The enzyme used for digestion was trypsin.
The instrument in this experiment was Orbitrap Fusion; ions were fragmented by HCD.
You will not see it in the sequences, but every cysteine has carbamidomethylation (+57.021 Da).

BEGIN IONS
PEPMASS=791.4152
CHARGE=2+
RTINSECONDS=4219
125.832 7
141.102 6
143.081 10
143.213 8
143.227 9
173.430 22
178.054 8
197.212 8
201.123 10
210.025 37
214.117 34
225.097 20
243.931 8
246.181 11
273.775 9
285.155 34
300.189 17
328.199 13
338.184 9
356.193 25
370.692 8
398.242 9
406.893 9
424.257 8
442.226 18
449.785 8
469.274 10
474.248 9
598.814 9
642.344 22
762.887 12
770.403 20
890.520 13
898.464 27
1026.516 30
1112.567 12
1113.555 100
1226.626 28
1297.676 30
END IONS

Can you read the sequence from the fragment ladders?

With a charge of 2+, the precursor at m/z 791.4152 amounts to 1580.816 Da as a neutral molecule.

From the C-terminus, the y series, with water plus one proton (19.018) as its origin:
y(n) 442.226: +423.208 = residues left unassigned
y(n) 642.344: +200.118 = a gap, perhaps L/I + S, or T + V
y(n) 770.403: +128.059 = Q
y(n) 898.464: +128.061 = Q
y(n) 1026.516: +128.052 = Q
y(n) 1113.555: +87.039 = S
y(n) 1226.626: +113.071 = L/I
y(n) 1297.676: +71.050 = A
Whole peptide (MH+) minus the last y ion: 284.15 = a gap, perhaps F + H, or Q + R

b ladder, read from the N-terminal end, beginning with a proton (1.007):
b2 143.081: +142.074 = a gap consistent with A + A
b3 214.117: +71.036 = A
b4 285.155: +71.038 = A
b5 356.193: +71.038 = A
b6 469.274: +113.081 = L/I

So far the sequence reads (142.074 Da)AAALSQQQ(200.118 Da)(423.208 Da), with masses in place of the unread parts. L is written for L/I.

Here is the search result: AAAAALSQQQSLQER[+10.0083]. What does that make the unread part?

AA weighs 142.074, for the gap of 142.074.
SL weighs 200.116, for the gap of 200.118.
QER[+10.0083] weighs 423.211, for the gap of 423.208.
The whole peptide comes to 1580.815 Da, against 1580.816 measured.

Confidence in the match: very strong
Peak annotations:
143.081,b2
201.123,int(LS)
214.117,b3
285.155,b4
328.199,a5
338.184,b5-H2O
356.193,b5
442.226,y3
469.274,b6
642.344,y5
770.403,y6
898.464,y7
1026.516,y8
1113.555,y9
1226.626,y10
1297.676,y11